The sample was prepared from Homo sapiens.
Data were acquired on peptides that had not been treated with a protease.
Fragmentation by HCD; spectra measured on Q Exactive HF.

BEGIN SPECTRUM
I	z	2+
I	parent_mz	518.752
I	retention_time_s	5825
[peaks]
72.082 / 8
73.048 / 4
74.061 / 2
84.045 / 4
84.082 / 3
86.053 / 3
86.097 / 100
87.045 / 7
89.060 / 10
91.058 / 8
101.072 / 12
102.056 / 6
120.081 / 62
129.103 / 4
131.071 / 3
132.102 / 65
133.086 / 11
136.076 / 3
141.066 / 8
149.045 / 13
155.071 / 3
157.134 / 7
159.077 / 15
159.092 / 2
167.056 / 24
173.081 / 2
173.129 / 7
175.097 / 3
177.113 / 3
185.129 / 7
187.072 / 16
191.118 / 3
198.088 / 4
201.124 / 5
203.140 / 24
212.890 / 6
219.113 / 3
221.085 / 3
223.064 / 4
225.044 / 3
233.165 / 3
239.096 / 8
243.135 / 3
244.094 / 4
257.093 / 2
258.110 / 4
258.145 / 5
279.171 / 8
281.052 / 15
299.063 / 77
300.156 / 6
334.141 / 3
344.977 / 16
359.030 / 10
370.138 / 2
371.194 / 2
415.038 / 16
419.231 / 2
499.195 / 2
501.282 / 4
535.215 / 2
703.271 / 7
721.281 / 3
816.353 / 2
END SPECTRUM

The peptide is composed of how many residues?
Residues: 11.

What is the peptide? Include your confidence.
  GEGGSFGELAL (99%)

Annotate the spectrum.
E-H2O immonium (84.05); L/I immonium (86.10); E immonium (102.06); F immonium (120.08); y1 (132.10); a2 (159.08); y2-H2O (185.13); b2 (187.07); y2 (203.14); int. EL (243.14); b3 (244.09); int. GEL (300.16); int. FGE (334.14); b5-H2O (370.14); int. GELA (371.19); b6 (535.22); b8-H2O (703.27); b8 (721.28); b9-H2O (816.35)